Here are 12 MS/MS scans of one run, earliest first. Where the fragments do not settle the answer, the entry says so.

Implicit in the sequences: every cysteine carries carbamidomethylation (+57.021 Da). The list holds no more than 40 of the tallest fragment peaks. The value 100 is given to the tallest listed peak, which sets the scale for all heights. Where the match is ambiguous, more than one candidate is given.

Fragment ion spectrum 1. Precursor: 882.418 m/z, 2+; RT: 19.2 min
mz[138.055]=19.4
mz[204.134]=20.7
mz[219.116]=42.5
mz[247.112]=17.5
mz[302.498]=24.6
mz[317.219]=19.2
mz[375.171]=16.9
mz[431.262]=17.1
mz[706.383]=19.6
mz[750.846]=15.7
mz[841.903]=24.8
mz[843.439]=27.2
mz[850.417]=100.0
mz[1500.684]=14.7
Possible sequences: {"M[Oxidation]VQQECKHFQNLGK at M+1": "low, 60%", "M[Oxidation]VQQ[Deamidated]ECKHFQNLGK": "very low, 35%"}
Either deamidation, or the instrument picked a heavier isotope.
Matched peaks under the best match:
mz,ion
204.13,y2
219.12,a2
247.11,b2
317.22,y3
375.17,b3
431.26,y4
706.38,y6
843.44,y7

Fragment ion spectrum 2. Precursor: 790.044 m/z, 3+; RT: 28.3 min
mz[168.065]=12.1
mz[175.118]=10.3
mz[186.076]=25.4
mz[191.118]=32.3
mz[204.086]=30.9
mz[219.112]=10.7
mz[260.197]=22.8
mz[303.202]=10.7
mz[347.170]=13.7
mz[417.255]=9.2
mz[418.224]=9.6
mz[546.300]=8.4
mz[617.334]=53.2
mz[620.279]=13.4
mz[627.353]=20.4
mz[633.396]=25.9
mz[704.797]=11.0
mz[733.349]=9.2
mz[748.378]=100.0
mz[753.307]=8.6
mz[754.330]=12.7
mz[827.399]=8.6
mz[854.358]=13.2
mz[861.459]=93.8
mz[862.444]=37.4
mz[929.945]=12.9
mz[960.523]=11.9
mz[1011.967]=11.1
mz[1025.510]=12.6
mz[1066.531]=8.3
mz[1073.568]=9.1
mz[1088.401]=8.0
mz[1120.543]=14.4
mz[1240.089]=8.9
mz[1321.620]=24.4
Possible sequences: {"AFQYHSKEQQ[Deamidated]CVIMAENRK": "low, 50%", "AFQYHSKEQ[Deamidated]QCVIMAENRK": "low, 45%"}
The doubt is over which residue is modified.
Matched peaks under the best match:
mz,ion
191.12,a2
219.11,b2
347.17,b3
417.26,y3
546.30,y4
617.33,y5
704.80,b11^2
748.38,y6
754.33,b12^2
861.46,y7
929.95,y15^2
960.52,y8

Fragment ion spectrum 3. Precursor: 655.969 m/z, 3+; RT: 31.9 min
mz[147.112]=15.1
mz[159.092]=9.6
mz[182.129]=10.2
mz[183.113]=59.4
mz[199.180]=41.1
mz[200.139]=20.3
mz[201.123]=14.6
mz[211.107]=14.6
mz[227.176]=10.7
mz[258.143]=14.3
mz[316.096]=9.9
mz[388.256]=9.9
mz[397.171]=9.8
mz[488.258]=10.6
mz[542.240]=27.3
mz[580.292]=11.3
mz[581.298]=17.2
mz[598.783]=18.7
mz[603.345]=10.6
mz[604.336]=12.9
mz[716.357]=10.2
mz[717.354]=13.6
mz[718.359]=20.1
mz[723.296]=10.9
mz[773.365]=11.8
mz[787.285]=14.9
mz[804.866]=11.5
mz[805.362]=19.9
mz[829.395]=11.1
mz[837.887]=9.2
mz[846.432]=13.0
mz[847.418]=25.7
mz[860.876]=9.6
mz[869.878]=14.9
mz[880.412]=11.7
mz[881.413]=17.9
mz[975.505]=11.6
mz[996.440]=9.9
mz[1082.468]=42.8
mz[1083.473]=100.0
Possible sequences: {"QVEGM[Oxidation]EDWKQ[Deamidated]DSQLQK": "low, 60%", "QVEGM[Oxidation]EDWKQDSQ[Deamidated]LQK": "very low, 35%"}
The doubt is over which residue is modified.
Matched peaks under the best match:
mz,ion
147.11,y1
159.09,imm. W
200.14,a2
211.11,b2-17
258.14,y2-17
388.26,y3
397.17,b4-17
488.26,y8^2
581.30,y9^2
603.35,y5
718.36,y6
773.37,y13-64^2
787.29,b7-18
805.36,y13^2
829.40,y7-18
837.89,y14-64^2
847.42,y7
860.88,y14-18^2
869.88,y14^2
975.51,y8

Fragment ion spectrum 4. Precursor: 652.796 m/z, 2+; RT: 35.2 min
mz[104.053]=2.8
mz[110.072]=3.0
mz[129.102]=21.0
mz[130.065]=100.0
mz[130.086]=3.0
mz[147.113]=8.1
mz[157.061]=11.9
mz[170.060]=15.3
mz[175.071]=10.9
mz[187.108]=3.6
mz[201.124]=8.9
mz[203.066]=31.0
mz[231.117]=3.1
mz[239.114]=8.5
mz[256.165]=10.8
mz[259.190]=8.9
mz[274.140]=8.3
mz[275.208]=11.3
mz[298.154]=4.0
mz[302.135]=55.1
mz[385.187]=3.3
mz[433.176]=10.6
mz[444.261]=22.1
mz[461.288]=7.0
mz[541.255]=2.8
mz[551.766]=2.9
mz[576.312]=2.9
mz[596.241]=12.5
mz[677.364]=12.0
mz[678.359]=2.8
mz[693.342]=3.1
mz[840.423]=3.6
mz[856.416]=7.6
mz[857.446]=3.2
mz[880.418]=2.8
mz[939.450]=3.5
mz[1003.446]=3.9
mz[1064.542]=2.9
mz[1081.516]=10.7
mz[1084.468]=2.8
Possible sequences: no confident match

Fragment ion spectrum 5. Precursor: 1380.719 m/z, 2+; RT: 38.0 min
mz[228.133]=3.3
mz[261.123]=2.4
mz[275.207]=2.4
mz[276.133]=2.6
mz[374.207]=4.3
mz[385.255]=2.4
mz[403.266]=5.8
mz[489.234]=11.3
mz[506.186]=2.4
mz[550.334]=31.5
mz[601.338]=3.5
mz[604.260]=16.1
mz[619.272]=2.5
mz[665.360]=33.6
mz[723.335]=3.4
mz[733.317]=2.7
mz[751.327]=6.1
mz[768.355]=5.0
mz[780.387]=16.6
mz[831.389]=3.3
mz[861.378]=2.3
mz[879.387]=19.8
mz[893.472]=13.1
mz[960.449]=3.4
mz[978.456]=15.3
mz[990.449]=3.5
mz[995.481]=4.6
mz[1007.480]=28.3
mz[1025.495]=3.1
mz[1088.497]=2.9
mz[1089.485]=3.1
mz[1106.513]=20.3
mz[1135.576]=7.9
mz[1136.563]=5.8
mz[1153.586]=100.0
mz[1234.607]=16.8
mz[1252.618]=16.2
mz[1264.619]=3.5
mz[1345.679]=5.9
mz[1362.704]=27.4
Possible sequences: none found

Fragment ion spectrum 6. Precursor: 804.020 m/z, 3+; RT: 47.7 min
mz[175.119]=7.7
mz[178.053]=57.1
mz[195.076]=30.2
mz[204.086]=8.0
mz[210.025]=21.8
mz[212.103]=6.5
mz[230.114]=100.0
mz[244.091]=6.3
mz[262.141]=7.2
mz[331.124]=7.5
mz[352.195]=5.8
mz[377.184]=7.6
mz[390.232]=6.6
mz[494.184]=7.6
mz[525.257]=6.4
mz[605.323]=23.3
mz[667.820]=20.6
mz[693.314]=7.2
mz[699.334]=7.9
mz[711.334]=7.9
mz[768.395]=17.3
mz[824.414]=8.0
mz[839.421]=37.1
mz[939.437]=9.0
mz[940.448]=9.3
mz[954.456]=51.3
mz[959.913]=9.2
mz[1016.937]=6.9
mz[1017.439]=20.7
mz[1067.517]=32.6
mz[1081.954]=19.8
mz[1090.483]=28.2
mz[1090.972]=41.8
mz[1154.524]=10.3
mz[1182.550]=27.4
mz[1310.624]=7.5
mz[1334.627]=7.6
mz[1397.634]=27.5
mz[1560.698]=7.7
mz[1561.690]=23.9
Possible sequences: {"TQFNN[Deamidated]NEYSQDLDAYNTKDK at M+1": "very low, 35%", "TQFN[Deamidated]N[Deamidated]NEYSQDLDAYNTKDK": "very low, 20%", "TQFN[Deamidated]NN[Deamidated]EYSQDLDAYNTKDK": "very low, 20%", "TQFN[Deamidated]NNEYSQDLDAYNTKDK at M+1": "very low, 10%"}
Matched peaks under the best match:
mz,ion
212.10,b2-18
230.11,b2
244.09,internal-NE
262.14,y2
331.12,internal-SQD
377.18,b3
390.23,y3
494.18,internal-NEYS
525.26,y9-18^2
605.32,y5
699.33,y12^2
768.40,y6
839.42,y7
954.46,y8
959.91,y16^2
1016.94,y17^2
1017.44,y17^2 iso1
1067.52,y9
1081.95,y18-17^2
1090.48,y18^2
1154.52,y19^2
1182.55,y10
1310.62,y11
1397.63,y12
1560.70,y13
1561.69,y13 iso1

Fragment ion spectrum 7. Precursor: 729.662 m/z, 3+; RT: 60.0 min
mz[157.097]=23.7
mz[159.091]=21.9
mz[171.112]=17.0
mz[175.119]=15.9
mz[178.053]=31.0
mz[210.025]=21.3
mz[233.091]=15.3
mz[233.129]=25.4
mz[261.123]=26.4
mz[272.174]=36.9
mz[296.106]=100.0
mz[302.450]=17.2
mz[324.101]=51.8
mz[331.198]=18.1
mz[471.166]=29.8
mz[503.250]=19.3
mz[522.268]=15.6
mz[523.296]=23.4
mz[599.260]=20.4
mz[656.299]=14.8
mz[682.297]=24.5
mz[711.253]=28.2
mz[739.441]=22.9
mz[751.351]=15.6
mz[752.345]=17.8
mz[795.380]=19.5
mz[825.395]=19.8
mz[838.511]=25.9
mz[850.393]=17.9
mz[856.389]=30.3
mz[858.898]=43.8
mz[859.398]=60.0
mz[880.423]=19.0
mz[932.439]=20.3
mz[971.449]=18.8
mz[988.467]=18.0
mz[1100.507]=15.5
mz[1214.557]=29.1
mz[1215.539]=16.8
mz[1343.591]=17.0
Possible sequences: {"CYFPYLENGYNQN[Deamidated]YGRK": "low, 40%", "CYFPYLENGYNQ[Deamidated]NYGRK": "very low, 30%", "CYFPYLENGYN[Deamidated]QNYGRK": "very low, 20%"}
The doubt is over which residue is modified.
Matched peaks under the best match:
mz,ion
296.11,a2
324.10,b2
471.17,b3
503.25,internal-PYLE
523.30,y4
599.26,y10-17^2
850.39,y14-17^2
858.90,y14^2
859.40,y14^2 iso1
880.42,y7
932.44,y15^2
1100.51,y9
1214.56,y10
1343.59,y11

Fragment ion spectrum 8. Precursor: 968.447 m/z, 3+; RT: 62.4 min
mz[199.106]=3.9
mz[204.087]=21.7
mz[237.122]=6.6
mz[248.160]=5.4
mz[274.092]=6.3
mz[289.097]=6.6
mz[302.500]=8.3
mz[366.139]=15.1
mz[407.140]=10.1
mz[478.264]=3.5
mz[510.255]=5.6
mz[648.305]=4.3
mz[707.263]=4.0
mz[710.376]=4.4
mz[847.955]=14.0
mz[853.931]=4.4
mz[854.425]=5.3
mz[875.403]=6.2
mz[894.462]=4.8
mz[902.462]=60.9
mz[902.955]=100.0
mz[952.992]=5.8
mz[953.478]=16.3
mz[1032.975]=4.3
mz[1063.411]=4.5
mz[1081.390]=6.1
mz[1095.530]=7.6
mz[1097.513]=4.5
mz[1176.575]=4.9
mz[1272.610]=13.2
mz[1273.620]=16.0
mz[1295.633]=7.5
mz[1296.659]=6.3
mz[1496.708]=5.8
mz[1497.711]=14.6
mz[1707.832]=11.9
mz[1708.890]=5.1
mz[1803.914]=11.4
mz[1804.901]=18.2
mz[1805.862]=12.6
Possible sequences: {"YTCQGNSWTPPISN[Deamidated]SLTCEKDTLTK at M+1": "high, 85%"}
Matched peaks:
mz,ion
199.11,internal-TP
237.12,a2
248.16,y2
289.10,internal-CQ
407.14,b3-18
510.26,internal-PPISN[Deamidated]
854.43,y15^2
902.96,y16^2
953.48,y17^2
1081.39,b9-17
1095.53,y9
1295.63,y11
1497.71,y13
1707.83,y15
1804.90,y16

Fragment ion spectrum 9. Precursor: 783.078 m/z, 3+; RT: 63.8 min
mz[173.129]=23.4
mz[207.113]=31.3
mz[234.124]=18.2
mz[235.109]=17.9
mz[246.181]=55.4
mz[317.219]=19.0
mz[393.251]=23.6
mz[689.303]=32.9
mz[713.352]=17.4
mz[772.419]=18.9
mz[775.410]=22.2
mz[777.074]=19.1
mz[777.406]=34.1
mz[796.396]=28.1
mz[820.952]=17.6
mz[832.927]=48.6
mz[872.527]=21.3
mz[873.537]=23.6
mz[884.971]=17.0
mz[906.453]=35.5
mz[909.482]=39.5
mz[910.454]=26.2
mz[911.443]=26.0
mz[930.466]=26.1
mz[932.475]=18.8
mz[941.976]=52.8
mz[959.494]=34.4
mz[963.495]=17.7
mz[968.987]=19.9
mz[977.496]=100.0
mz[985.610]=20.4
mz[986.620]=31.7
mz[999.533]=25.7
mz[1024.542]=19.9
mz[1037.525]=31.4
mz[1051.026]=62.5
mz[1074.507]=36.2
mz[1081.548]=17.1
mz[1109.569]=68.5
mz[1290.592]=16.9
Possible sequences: {"KGYTQQLAFRQ[Deamidated]PSSAFAAFVK at M+1": "moderate, 65%"}
Matched peaks:
mz,ion
246.18,y2
393.25,y3
777.07,prec-17^3
777.41,prec-17^3 iso1
820.95,y15^2
832.93,b15^2
884.97,y16^2
906.45,b16^2
909.48,y9-18
910.45,y9-17
941.98,b17^2
968.99,b18-17^2
977.50,b18^2
999.53,y18^2
1024.54,y10
1037.53,b9
1051.03,b19^2
1109.57,y20^2

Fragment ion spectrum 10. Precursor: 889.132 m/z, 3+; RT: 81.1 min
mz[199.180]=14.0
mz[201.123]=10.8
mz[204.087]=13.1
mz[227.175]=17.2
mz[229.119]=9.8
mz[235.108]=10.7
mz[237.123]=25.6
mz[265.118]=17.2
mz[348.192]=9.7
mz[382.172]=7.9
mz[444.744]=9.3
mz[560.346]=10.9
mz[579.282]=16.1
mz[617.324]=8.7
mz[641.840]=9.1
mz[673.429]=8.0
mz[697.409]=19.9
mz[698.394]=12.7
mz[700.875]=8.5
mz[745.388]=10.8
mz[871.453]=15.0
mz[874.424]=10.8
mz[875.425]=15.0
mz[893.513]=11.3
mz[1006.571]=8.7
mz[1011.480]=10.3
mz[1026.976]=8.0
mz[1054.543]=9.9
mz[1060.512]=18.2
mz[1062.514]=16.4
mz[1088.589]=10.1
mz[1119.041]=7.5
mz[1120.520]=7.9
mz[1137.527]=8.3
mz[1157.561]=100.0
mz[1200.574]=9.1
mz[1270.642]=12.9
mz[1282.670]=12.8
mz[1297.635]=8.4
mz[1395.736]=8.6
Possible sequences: {"SPSQADINKIVQ[Deamidated]ILPWEQNEQVK": "moderate, 75%", "SPSQADIN[Deamidated]KIVQILPWEQNEQVK": "very low, 10%"}
The doubt is over which residue is modified.
Matched peaks under the best match:
mz,ion
199.18,internal-IL-28
201.12,internal-DI-28
227.18,internal-IL
229.12,internal-DI
382.17,b4-18
579.28,y9^2
617.32,y5
641.84,b12^2
745.39,y6
874.42,y7
1054.54,b10
1060.51,y8
1157.56,y9
1270.64,y10
1282.67,b12
1395.74,b13

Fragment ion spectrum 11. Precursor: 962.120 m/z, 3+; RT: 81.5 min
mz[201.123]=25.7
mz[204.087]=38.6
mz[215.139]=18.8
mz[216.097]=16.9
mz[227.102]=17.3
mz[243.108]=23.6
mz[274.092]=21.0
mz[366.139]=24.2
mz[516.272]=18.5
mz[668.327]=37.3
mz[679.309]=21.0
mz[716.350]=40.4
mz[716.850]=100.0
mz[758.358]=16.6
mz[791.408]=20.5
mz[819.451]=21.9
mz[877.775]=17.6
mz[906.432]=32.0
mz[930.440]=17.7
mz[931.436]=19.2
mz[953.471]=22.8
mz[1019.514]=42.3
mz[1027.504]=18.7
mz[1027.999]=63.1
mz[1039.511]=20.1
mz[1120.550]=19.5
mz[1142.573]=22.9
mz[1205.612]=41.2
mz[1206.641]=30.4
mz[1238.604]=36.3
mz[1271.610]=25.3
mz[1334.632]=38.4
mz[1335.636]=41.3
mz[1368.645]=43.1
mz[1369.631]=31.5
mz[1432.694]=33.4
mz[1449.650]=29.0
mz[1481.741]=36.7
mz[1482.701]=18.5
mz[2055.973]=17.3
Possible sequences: not identified

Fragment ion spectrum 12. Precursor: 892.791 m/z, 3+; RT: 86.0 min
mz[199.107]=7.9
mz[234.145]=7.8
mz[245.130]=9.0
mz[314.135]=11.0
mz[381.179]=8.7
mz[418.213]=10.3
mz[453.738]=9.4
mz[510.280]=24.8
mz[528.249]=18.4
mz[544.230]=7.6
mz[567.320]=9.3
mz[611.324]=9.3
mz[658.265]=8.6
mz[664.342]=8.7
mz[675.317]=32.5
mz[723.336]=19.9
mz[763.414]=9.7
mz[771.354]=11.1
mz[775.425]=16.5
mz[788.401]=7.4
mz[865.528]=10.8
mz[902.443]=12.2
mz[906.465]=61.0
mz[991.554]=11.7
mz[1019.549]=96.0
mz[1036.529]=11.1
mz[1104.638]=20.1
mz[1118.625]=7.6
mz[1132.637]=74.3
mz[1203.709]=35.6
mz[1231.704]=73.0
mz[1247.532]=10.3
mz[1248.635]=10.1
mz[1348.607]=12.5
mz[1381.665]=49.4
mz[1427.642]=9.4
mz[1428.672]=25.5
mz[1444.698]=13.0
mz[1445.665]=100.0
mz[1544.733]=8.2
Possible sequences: {"FNRPFLMIIVPTDTQ[Deamidated]NIFFM[Oxidation]SK": "high, 90%"}
Matched peaks:
mz,ion
199.11,internal-PT
234.15,y2
245.13,internal-PF
314.14,internal-PTD
381.18,y3
453.74,b7^2
510.28,b8^2
528.25,y4
611.32,y5-64
658.27,internal-PTDTQ[Deamidated]N
675.32,y5
723.34,y12^2
775.43,b6
788.40,y6
902.44,y7
906.47,b7
991.55,a8
1019.55,b8
1104.64,a9
1132.64,b9
1203.71,a10
1231.70,b10
1348.61,y11
1381.67,y12-64
1427.64,y12-18
1445.67,y12
1544.73,y13

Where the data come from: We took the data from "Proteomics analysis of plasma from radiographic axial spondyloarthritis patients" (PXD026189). The sample is from Homo sapiens. Plasma depleted of six abundant proteins (Hu6 affinity cartridge), short SDS-PAGE migration, single band excised, trypsin digestion, label-free LC-MS/MS on Q Exactive HF. Sample conditions: material: depleted plasma; treatment: adalimumab; clinical group: axial spondyloarthritis, non-responder. Enzymatic digestion was performed using trypsin. For these measurements the instrument was Q Exactive HF.